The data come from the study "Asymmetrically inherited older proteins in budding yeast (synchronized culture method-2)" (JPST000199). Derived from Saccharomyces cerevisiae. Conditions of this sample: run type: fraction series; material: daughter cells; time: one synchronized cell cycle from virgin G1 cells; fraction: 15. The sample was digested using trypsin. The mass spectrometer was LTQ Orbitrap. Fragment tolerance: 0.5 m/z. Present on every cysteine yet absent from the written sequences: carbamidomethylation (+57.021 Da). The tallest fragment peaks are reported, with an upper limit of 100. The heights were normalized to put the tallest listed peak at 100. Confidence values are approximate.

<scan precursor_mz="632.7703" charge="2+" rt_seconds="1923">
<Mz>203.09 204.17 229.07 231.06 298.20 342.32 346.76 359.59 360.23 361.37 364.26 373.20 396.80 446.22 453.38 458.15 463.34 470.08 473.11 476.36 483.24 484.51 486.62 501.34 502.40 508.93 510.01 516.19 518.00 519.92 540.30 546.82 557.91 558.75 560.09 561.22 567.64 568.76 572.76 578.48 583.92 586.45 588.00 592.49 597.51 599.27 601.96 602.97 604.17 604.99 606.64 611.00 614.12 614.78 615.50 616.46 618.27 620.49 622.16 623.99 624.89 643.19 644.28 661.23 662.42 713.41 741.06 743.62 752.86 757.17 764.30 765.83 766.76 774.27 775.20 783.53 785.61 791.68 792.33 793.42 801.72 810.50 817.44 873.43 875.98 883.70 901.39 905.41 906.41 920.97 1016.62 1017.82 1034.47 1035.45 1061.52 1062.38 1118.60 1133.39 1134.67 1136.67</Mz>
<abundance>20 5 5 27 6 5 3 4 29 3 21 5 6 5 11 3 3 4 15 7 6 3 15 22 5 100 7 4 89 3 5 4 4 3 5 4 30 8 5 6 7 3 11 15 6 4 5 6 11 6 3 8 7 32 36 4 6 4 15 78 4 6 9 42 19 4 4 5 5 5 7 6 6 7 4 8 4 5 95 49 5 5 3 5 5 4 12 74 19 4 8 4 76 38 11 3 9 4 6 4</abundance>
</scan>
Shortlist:
1) MVEIMCHCGK - 0.99
Mods: only the fixed ones
Chemical formula: C50H85N15O15S4
Precursor error: +2.2 ppm
Explained intensity: 68%
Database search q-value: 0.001
Order taken from the database: none
Fragment matches: 508.93 = y8-H2O++; 792.33 = y6; 518.00 = y8++; 623.99 = precursor-H2O++; 1034.47 = y8; 905.41 = y7; 793.42 = y6 isotope; 661.23 = y5; 1035.45 = y8 isotope; 567.64 = y9++; 360.23 = b3; 231.06 = b2; 501.34 = y4; 364.26 = y3; 203.09 = a2; 906.41 = y7 isotope; 662.42 = y5 isotope; 473.11 = b4; 901.39 = b7; 1061.52 = b8; 453.38 = y7++; 604.17 = b5; 644.28 = y5-NH3; 1118.60 = b9; 764.30 = b6; 483.24 = y4-H2O; 502.40 = y4 isotope; 342.32 = b3-H2O; 361.37 = b3 isotope; 1062.38 = b8 isotope